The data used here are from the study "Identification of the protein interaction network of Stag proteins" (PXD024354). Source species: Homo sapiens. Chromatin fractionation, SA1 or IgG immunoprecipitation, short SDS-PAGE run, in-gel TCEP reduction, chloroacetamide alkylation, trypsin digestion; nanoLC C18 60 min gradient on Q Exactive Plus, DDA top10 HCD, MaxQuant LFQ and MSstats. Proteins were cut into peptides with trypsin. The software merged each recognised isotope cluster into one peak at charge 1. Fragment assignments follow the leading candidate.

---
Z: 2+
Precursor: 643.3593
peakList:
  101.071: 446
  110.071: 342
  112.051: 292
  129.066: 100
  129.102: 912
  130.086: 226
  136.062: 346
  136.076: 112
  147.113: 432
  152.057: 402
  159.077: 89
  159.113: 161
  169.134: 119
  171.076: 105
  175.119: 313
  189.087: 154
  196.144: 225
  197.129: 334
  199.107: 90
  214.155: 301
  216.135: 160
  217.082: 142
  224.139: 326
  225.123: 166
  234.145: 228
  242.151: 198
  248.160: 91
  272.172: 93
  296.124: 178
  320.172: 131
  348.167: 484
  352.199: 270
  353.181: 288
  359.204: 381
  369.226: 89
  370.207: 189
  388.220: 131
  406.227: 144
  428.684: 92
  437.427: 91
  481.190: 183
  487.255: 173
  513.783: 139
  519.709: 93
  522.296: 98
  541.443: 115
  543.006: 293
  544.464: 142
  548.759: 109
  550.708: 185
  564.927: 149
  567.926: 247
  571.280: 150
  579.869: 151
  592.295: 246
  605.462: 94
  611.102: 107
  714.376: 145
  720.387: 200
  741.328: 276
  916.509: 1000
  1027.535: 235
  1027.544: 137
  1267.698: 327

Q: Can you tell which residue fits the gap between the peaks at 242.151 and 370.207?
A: The interval measures 128.056 and matches glutamine (Q), residue mass 128.059.

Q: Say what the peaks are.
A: a1 at 101.071, y1-18 at 129.102, y1-17 at 130.086, y1 at 147.113, a2 at 214.155, y2-18 at 216.135, b2-18 at 224.139, b2-17 at 225.123, y2 at 234.145, b2 at 242.151, b3-18 at 352.199, b3-17 at 353.181, b3 at 370.207, y4-18 at 388.220, y4 at 406.227, y10-18^2+ at 513.783, y6 at 592.295, y7 at 720.387, y9 at 916.509, y10-17 at 1027.544

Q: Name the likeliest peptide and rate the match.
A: QLQPVKGETASK [0.99]